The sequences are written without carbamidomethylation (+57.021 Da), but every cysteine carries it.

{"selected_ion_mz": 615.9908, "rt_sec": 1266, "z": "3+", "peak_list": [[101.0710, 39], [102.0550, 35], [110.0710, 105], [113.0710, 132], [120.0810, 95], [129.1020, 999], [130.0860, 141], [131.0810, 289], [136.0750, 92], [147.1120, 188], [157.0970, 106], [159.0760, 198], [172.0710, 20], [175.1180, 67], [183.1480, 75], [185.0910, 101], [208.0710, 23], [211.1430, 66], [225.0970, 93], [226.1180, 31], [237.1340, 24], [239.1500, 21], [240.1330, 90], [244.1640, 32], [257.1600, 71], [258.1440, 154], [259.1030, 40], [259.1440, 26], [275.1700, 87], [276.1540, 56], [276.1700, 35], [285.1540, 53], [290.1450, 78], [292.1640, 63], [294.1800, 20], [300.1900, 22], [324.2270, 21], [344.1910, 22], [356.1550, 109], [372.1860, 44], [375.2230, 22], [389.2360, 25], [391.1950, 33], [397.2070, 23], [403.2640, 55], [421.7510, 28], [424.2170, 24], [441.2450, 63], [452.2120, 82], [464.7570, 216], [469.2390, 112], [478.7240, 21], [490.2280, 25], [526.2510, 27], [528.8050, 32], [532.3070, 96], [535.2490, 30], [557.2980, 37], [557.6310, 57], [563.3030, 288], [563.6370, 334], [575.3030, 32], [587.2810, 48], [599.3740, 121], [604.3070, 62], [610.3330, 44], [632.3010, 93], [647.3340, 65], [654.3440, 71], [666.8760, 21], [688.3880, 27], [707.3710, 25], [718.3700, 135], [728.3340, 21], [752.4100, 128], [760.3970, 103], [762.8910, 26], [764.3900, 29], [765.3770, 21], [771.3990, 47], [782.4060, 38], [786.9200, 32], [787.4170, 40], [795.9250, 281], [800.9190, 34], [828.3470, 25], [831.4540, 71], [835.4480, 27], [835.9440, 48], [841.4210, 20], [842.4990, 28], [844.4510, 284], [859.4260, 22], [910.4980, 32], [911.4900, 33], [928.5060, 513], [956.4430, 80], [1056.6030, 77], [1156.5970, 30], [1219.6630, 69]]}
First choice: GTPSGNLYKPLADEKQK, strong
PTMs: none | Chemical formula: C81H132N22O27 | Intensity explained: 73% | Cleavages seen: 14 of 16 | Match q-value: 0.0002 | Observed mass: 1844.951 Da | Residues the ladder does not order: G1-T2, G5-N6
Peak annotations:
147.11	y1
275.17	y2
403.26	y3
532.31	y4
647.33	y5
718.37	y6
831.45	y7
928.51	y8
464.76	y8 2+
1056.60	y9
528.81	y9 2+
1219.66	y10
610.33	y10 2+
666.88	y11 2+
752.41	y13 2+
795.93	y14 2+
844.45	y15 2+
563.30	y15 3+
159.08	b2
129.10	y1-H2O
130.09	y1-NH3
257.16	y2-H2O
258.14	y2-NH3
910.50	y8-H2O
786.92	y14-H2O 2+
787.42	y14-NH3 2+
835.45	y15-H2O 2+
835.94	y15-NH3 2+
841.42	b16-H2O 2+
131.08	a2
157.10	int. PS-CO
172.07	int. GN
183.15	int. PL-CO
185.09	int. PS
211.14	int. PL
259.10	int. SGN
285.15	int. GNL
292.16	int. YK
356.16	int. PSGN
372.19	int. SGNL
391.20	int. NLY
397.21	int. PLAD
469.24	int. PSGNL
526.25	int. PLADE
632.30	int. PSGNLY
654.34	int. PLADEK
101.07	Imm-Q
102.06	Imm-E
136.08	Imm-Y
563.64	y15 3+ 13C

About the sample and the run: The protease used was trypsin. Instrument | Q Exactive HF-X.